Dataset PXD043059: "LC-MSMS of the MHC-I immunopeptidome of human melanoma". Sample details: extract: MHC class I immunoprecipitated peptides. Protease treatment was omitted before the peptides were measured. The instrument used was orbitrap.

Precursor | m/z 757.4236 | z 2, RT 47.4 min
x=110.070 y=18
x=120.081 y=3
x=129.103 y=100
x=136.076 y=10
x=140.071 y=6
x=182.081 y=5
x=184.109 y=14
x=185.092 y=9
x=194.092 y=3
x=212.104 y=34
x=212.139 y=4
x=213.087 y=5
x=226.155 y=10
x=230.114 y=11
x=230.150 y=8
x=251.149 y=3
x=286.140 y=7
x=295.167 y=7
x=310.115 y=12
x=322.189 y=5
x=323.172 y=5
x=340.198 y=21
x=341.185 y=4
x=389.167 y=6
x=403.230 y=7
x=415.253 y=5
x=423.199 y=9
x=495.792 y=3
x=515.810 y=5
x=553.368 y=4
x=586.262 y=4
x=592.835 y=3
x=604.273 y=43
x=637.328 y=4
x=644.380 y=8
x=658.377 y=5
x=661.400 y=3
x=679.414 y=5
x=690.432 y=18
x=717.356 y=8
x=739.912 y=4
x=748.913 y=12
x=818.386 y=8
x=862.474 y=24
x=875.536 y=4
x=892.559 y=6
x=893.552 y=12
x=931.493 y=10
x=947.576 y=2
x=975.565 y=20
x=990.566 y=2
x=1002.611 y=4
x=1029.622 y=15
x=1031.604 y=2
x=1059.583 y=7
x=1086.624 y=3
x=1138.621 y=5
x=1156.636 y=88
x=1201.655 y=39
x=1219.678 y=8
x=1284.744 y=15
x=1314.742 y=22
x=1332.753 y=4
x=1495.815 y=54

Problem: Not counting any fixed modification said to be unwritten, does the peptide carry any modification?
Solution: Modifications to report: none.

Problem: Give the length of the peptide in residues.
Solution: The peptide has 13 residues.

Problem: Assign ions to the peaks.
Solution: 110.070 imm. H; 136.076 imm. Y; 182.081 y1; 212.104 b2-H2O; 212.139 internal TK-H2O; 213.087 b2-NH3; 226.155 internal KP; 230.114 b2; 230.150 internal TK; 251.149 internal IH; 286.140 internal GDL; 295.167 y2; 310.115 internal HGD; 340.198 b3-H2O; 341.185 b3-NH3; 423.199 internal IHGD; 515.810 b9-NH3 2+; 553.368 internal PKLTI; 586.262 y5-H2O; 604.273 y5; 658.377 b12-NH3 2+; 679.414 b6-NH3; 690.432 internal PKLTIH; 717.356 y6; 748.913 prec-NH3 2+; 892.559 b8-H2O; 893.552 b8-NH3; 931.493 y8; 1029.622 b9-H2O; 1059.583 y9; 1138.621 y10-H2O; 1156.636 y10; 1201.655 b11-H2O; 1219.678 b11; 1284.744 y11; 1314.742 b12-H2O; 1332.753 b12

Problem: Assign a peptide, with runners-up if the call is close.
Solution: QTKPKLTIHGDLY
How sure: 99%

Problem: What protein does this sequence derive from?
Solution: Splicing factor 3B subunit 2 (SF3B2, Q13435), residues 579 to 591.

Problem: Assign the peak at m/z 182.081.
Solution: mz=182.081; ion=y1; description=the last residue (Y), charge 1+